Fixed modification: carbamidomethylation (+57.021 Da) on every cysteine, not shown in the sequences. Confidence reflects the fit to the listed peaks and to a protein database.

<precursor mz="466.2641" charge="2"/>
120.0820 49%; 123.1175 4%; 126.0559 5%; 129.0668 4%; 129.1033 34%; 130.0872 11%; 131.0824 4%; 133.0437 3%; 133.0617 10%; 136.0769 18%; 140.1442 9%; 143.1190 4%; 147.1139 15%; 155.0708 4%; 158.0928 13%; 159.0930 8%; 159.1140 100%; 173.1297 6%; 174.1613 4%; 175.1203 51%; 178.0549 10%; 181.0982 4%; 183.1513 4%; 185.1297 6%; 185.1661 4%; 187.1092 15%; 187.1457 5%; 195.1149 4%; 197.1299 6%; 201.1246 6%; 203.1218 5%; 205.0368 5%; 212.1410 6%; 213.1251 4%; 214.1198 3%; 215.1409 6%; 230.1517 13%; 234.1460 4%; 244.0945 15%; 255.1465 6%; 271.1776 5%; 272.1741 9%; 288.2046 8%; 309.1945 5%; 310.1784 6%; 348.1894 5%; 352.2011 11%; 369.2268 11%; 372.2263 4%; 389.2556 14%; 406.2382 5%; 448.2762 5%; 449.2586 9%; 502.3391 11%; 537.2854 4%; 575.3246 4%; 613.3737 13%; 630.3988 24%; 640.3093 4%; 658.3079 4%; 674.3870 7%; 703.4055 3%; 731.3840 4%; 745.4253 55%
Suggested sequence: SVIGGVAGGSK - high
Elemental formula: C39H70N12O14 | Calculated mass: 930.5134 Da | Mass error: +0.2 ppm | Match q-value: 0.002 | Protein's organism: Homo sapiens | Observed mass: 930.514 Da | Residues whose order the peaks leave open: S1-V2, I3-G4, G5-A7
Peaks accounted for:
120.0820 49% "?"; 123.1175 4% "?"; 126.0559 5% "?"; 129.0668 4% "?"; 129.1033 34% "y1-H2O"; 130.0872 11% "y1-NH3"; 131.0824 4% "?"; 133.0437 3% "?"; 133.0617 10% "?"; 136.0769 18% "?"; 140.1442 9% "?"; 143.1190 4% "?"; 147.1139 15% "y1"; 155.0708 4% "?"; 158.0928 13% "?"; 159.0930 8% "?"; 159.1140 100% "a2"; 173.1297 6% "?"; 174.1613 4% "?"; 175.1203 51% "?"; 178.0549 10% "?"; 181.0982 4% "?"; 183.1513 4% "?"; 185.1297 6% "?"; 185.1661 4% "?"; 187.1092 15% "b2"; 187.1457 5% "?"; 195.1149 4% "?"; 197.1299 6% "?"; 201.1246 6% "?"; 203.1218 5% "?"; 205.0368 5% "?"; 212.1410 6% "?"; 213.1251 4% "?"; 214.1198 3% "internal GGV"; 215.1409 6% "?"; 230.1517 13% "?"; 234.1460 4% "y2"; 244.0945 15% "?"; 255.1465 6% "?"; 271.1776 5% "?"; 272.1741 9% "?"; 288.2046 8% "?"; 309.1945 5% "?"; 310.1784 6% "?"; 348.1894 5% "y4"; 352.2011 11% "?"; 369.2268 11% "?"; 372.2263 4% "?"; 389.2556 14% "?"; 406.2382 5% "?"; 448.2762 5% "?"; 449.2586 9% "?"; 502.3391 11% "?"; 537.2854 4% "?"; 575.3246 4% "y7"; 613.3737 13% "?"; 630.3988 24% "?"; 640.3093 4% "?"; 658.3079 4% "?"; 674.3870 7% "?"; 703.4055 3% "?"; 731.3840 4% "?"; 745.4253 55% "y9"

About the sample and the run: Species: Homo sapiens. Conditions of this sample: strain: Jurkat clone E6-1; material: cells; medium: RPMI-1640 with 10% FBS. Proteolysis: trypsin. Measured on Q Exactive. Multiply charged fragments may be listed at their singly charged m/z, since the data were charge-deconvoluted.